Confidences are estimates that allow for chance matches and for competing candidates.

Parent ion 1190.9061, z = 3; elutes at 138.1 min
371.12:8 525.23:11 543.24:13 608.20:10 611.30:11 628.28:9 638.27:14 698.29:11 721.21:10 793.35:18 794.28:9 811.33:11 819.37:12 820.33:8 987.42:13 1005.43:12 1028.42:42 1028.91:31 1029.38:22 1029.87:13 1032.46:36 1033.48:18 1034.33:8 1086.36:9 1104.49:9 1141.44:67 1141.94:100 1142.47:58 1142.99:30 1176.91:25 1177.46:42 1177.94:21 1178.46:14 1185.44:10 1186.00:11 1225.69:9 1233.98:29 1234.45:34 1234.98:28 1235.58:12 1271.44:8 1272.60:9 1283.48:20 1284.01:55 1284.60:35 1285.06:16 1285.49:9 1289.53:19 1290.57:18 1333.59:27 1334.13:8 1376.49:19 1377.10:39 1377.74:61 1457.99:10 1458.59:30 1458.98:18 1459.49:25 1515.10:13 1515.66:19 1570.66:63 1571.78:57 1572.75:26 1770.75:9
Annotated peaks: {"608.20": "y6", "721.21": "y7", "1032.46": "y10", "1028.42": "y19++", "1141.44": "y21++", "1177.46": "y22++", "1234.45": "y23++", "1284.01": "y24++", "1333.59": "y25++", "1377.10": "y26++", "1458.59": "y27++", "1515.10": "y28++", "543.24": "b6", "1005.43": "b10", "1104.49": "b11", "1289.53": "b13", "1515.66": "b15", "525.23": "b6-H2O", "638.27": "b7-H2O", "987.42": "b10-H2O", "1272.60": "b13-NH3", "628.28": "a7", "819.37": "b8 or y8-NH3", "1033.48": "y10 M+1", "1290.57": "b13 M+1"}
Suggested sequence: LGDGSLLYSVVNAPEPDADEEETHPVDLSSLSSK (probable, 90%)
Modified residues: none
Calculated mass: 3569.6897 Da
Precursor error: +1.9 ppm
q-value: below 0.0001
Taxon: Mus musculus
Order not shown by the fragments: L1-L6, P14-E15, P16-H24, P25-D27, S29-K34

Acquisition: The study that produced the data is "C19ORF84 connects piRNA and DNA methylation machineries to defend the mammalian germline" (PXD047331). Organism: Mus musculus. For digestion, trypsin was used. These are HCD spectra acquired on Orbitrap Fusion Lumos. Fragment m/z values are accurate only to about 0.5.